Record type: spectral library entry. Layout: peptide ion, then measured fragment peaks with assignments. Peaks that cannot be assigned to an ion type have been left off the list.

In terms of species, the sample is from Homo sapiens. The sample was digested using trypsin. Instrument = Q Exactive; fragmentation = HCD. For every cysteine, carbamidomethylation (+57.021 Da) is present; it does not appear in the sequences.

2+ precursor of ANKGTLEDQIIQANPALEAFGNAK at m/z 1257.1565
129.102/26% (y1-H2O)
332.192/9% (y3)
371.203/7% (b4)
389.214/39% (y4)
472.251/12% (b5)
536.282/37% (y5)
585.334/13% (b6)
607.319/47% (y6)
714.377/14% (b7)
736.361/37% (y7)
829.403/30% (b8)
849.445/21% (y8)
920.485/7% (y9)
957.462/17% (b9)
1000.511/8% (y10-NH3)
1017.534/100% (y10)
1042.551/11% (a10)
1052.534/10% (b10-H2O)
1070.546/32% (b10)
1131.577/46% (y11)
1164.614/13% (y22 2+)
1183.630/28% (b11)
1202.615/41% (y12)
1248.148/11% (parent-H2O 2+)
1248.645/35% (parent-NH3 2+)
1311.690/18% (b12)
1313.648/18% (y13-NH3)
1330.674/46% (y13)
1382.726/17% (b13)
1443.756/52% (y14)
1479.749/7% (b14-NH3)
1496.768/30% (b14)
1556.841/18% (y15)
1667.867/7% (y16-NH3)
1684.903/14% (y16)
1799.932/13% (y17)
1928.973/10% (y18)
P(correct): 0.99